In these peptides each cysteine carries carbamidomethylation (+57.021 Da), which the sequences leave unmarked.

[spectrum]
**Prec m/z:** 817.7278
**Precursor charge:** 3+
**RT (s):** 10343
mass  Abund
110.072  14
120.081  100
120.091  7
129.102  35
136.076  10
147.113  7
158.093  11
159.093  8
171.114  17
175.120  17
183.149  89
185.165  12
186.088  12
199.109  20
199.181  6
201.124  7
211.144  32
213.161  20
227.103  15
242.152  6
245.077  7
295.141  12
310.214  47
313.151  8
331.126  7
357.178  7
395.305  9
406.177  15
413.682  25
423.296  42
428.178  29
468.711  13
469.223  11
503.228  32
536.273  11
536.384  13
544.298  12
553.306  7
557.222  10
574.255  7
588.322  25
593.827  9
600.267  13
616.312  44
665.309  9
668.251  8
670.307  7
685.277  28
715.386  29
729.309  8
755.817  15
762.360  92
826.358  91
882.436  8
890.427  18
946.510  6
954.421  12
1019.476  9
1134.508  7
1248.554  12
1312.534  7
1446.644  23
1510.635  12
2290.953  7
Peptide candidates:
* [Gln->pyro-Glu]-QFFPIVIIPTNDEQPEMFM[Oxidation]R: 95%
* [Gln->pyro-Glu]-QFFPIVIIPTNDEQPEM[Oxidation]FMR: 5%
Calculated mass: 2450.1650 Da; Error: -1.4 ppm; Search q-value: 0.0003; Source protein: FRAS1-related extracellular matrix protein 2 (FREM2, Q5SZK8); Location: 1177-1196; Organism: Homo sapiens; Measured neutral mass: 2450.162 Da
Ions assigned under the best match: immonium F (120.08); y6-CH4SO+ (762.36); y6+ (826.36); internal PIV (310.21); b5+ (616.31); internal PIVI (423.30); b4+ (503.23); b6+ (715.39); internal PTND (428.18); internal PTNDEQ (685.28); a5+ (588.32); y6++ (413.68); y12-CH4SO+ (1446.64); y7-CH4SO+ (890.43); y1+ (175.12); y12++ (755.82); b3+ (406.18); internal PIVII (536.38); y7-H2O++ (468.71); y4+ (600.27); y12+ (1510.64); y7+ (954.42); internal PTN-H2O (295.14); y3+ (469.22); y1-NH3+ (158.09); internal PTNDE (557.22); y5-CH4SO+ (665.31); y5+ (729.31); internal PTN (313.15); internal TND (331.13); y10+ (1312.53)

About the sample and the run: Species sampled: Homo sapiens. Immunoprecipitation with anti-THP+EHP antibody; urea denaturation, TCEP reduction, chloroacetamide alkylation, PNGase F deglycosylation, trypsin/LysC or chymotrypsin digestion, C18 cleanup; Orbitrap Fusion Lumos (CID or EThcD) or Exploris 480 with FAIMS. Recorded for this sample: material: urine; method: Orbitrap Exploris 480, FAIMS 3 compensation voltages, 180 min gradient. The protein sample was treated with trypsin for digestion. Fragmentation used: HCD.